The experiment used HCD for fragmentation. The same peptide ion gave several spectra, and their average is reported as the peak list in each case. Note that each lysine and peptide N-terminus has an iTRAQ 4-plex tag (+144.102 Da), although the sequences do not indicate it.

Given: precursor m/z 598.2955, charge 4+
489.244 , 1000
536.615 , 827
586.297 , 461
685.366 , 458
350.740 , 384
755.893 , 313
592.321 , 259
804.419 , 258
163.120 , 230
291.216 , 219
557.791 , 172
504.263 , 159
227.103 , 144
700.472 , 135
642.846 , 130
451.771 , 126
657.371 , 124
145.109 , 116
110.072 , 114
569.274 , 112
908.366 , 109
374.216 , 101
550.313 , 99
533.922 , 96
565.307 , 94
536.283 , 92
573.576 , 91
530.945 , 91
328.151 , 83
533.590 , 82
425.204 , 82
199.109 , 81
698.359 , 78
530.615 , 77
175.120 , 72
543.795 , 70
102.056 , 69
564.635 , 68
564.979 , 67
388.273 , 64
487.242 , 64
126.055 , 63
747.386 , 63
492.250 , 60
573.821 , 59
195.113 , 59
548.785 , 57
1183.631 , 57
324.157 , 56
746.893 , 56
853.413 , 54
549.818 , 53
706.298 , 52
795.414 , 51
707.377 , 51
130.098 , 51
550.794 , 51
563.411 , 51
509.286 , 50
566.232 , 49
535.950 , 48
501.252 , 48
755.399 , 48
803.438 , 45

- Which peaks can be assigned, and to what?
  489.244 = b3 | 586.297 = b4 | 685.366 = b5 | 350.740 = y3²⁺ | 755.893 = y11-H3PO4²⁺ | 592.321 = y8-H3PO4²⁺ | 804.419 = y12-H3PO4²⁺ | 291.216 = y1 | 227.103 = internal PE | 700.472 = y3 | 642.846 = y9-H3PO4²⁺ | 451.771 = y5²⁺ | 657.371 = a5 | 145.109 = whole tag | 110.072 = immonium H | 569.274 = y12³⁺ | 374.216 = b2 | 328.151 = internal PET | 425.204 = internal PPET | 199.109 = internal TP | 543.795 = y7-H3PO4²⁺ | 102.056 = immonium E | 195.113 = internal PP | 1183.631 = y8-H3PO4 | 324.157 = internal PPE | 853.413 = y12²⁺ | 563.411 = y2 | 509.286 = y6²⁺

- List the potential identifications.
  TQDPVPPETPS(ph)DSDHKK (probable, 95%)

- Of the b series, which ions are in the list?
  b2, b3, b4 and b5.

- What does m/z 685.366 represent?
  At m/z 685.366: b5, corresponding to the first 5 residues (TQDPV), charge 1+.

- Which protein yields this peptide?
  Mediator of RNA polymerase II transcription subunit 19 (Med19, Q8C1S0), residues 184 to 200.